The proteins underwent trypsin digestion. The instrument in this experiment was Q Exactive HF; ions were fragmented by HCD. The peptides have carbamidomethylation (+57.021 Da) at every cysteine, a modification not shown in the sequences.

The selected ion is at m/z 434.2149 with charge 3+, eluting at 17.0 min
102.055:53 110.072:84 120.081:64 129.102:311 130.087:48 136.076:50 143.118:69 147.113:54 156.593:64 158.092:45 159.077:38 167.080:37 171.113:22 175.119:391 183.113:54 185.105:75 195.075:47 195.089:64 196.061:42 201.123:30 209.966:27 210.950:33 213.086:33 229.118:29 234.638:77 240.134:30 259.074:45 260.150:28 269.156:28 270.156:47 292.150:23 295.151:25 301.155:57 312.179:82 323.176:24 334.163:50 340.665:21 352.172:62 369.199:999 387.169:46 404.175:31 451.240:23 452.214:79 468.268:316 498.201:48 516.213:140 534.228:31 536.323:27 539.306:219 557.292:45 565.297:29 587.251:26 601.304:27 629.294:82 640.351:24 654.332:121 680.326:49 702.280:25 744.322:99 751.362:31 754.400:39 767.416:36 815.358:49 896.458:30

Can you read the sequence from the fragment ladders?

Since the precursor at m/z 434.2149 has charge 3+, its neutral mass is 1299.623 Da.

y series, read from the C-terminus, starting from water plus a proton (19.018):
y1 175.119: +156.101 = R
y2 312.179: +137.060 = H
y3 369.199: +57.020 = G
y4 468.268: +99.069 = V
y5 539.306: +71.038 = A
y6 654.332: +115.026 = D
y7 767.416: +113.084 = L/I
y8 896.458: +129.042 = E
Final y -> MH+: 404.17 = a gap, left open

Result: <gap 404.17>ELDAVGHR, incomplete where a mass is shown. Leu and Ile weigh the same, so both are written L.

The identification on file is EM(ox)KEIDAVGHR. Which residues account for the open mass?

404.17: EM(ox)K, 404.173 by calculation
Its calculated mass is 1299.624 Da, and the precursor gives 1299.623.

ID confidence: 99%
Assignments: 102.055 [a1] | 110.072 [Imm-H] | 143.118 [internal-AV-28] | 156.593 [y2^2+] | 158.092 [y1-17] | 171.113 [internal-AV] | 175.119 [y1] | 185.105 [y3^2+] | 195.089 [internal-GH] | 201.123 [internal-ID-28] | 213.086 [b2-64] | 229.118 [internal-ID] | 234.638 [y4^2+] | 259.074 [b2-18] | 270.156 [y5^2+] | 295.151 [y2-17] | 312.179 [y2] | 352.172 [y3-17] | 369.199 [y3] | 387.169 [b3-18] | 451.240 [y4-17] | 468.268 [y4] | 516.213 [b4-18] | 534.228 [b4] | 539.306 [y5] | 629.294 [b5-18] | 654.332 [y6] | 744.322 [b6-18] | 767.416 [y7] | 815.358 [b7-18] | 896.458 [y8]